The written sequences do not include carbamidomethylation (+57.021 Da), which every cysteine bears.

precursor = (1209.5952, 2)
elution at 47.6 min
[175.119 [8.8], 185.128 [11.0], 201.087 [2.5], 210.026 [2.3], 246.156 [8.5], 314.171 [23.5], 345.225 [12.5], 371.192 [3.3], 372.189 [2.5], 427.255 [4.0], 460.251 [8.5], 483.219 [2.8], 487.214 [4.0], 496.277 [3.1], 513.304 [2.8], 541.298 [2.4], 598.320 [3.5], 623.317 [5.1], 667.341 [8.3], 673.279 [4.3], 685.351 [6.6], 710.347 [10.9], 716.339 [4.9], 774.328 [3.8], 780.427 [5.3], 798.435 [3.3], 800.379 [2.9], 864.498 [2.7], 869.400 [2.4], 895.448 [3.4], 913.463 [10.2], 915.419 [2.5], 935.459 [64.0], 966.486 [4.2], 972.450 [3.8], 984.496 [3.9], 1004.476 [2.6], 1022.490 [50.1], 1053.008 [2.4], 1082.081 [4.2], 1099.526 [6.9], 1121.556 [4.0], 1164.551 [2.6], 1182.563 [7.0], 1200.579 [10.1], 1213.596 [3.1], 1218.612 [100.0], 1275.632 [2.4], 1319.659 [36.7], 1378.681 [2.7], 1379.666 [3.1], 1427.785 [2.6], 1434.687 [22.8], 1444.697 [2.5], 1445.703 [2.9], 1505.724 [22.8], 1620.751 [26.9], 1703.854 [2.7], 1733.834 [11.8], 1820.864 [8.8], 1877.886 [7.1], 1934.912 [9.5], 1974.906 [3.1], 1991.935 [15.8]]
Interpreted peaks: y11 at 1218.612, y8 at 935.459, y9 at 1022.490, y12 at 1319.659, y15 at 1620.751, b3 at 314.171, y14 at 1505.724, y13 at 1434.687, y20 at 1991.935, y3 at 345.225, y16 at 1733.834, b2 at 185.128, y6 at 710.347, b10 at 913.463, b13 at 1200.579, y19 at 1934.912, y1 at 175.119, y17 at 1820.864, y4 at 460.251, y2 at 246.156, b8-H2O at 667.341, y18 at 1877.886, b13-H2O at 1182.563, b12 at 1099.526, b8 at 685.351, b9-H2O at 780.427, y5 at 623.317, b11-H2O at 966.486, y10 at 1121.556, b4 at 427.255, b11 at 984.496, b7 at 598.320, b10-H2O at 895.448, internal-AELG at 371.192, b9 at 798.435, y20-NH3 at 1974.906, a6 at 513.304, b15-H2O at 1378.681, y9-H2O at 1004.476, internal-AE at 201.087, b6 at 541.298, y21^2 at 1053.008
Rank 1: LAELGGGSLDADTPVSPQSYDVAR
ID confidence: 99%
Alternative assignments: n/a
Modified residues: none
Theoretical neutral mass: 2417.1710 Da
Matched intensity: 89%
Order taken from the database: L1-A2, P17-Q18

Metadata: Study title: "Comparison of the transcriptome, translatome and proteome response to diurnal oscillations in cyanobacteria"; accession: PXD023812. Organism(s): Synechocystis sp. PCC 6803 substr. GT-I. Recorded for this sample: strain: PCC 6803 substrain GT-I; material: cells; medium: BG-11; setting: turbidostat photobioreactor, artificial day-night light regime, 7% CO2. Proteins were proteolysed with trypsin. Setup: Q Exactive HF, HCD.